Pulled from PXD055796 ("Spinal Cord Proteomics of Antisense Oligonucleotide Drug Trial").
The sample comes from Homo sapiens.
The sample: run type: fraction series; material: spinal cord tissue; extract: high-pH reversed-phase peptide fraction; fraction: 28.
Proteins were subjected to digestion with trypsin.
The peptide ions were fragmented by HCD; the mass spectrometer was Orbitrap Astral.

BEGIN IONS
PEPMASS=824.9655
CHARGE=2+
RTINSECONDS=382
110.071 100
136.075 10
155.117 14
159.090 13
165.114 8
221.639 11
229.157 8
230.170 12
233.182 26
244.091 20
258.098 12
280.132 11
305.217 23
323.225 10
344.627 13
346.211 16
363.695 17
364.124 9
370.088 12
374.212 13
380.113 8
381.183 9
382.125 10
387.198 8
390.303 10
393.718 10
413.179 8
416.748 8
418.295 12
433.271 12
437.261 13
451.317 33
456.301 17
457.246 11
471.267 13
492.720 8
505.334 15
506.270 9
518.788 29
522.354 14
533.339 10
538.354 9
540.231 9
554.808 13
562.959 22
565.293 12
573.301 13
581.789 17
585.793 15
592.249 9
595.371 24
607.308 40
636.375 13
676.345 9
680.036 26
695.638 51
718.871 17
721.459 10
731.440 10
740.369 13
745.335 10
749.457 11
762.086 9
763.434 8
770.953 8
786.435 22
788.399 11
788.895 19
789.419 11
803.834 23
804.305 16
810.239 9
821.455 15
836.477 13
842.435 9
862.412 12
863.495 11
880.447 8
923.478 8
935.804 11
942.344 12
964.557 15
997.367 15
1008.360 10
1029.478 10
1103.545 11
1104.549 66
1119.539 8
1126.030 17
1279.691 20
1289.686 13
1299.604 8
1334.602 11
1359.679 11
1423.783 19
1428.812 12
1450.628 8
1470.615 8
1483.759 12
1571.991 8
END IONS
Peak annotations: cleaved tag at 305.217; a1+ at 390.303; y4++ at 393.718; b1+ at 418.295; y1+ at 451.317; b2+ at 505.334; y2+ at 538.354; y8-H2O++ at 607.308; b3+ at 636.375; a4+ at 721.459; b4-H2O+ at 731.440; b4+ at 749.457; y4+ at 786.435; y5-CH4SO+ at 836.477; b5+ at 863.495; b6+ at 964.557
Call: (+304.21)-LSMINTM(+15.99)SK(+304.21) (90%)
PTMs: a TMTpro tag on the N-terminus, oxidation on M7 and a TMTpro tag on K9; Calculated mass: 1647.9185 Da; Error: -1.2 ppm; Cleavages seen: 8 of 8; Neutral mass: 1647.916 Da; Residues whose order the peaks leave open: none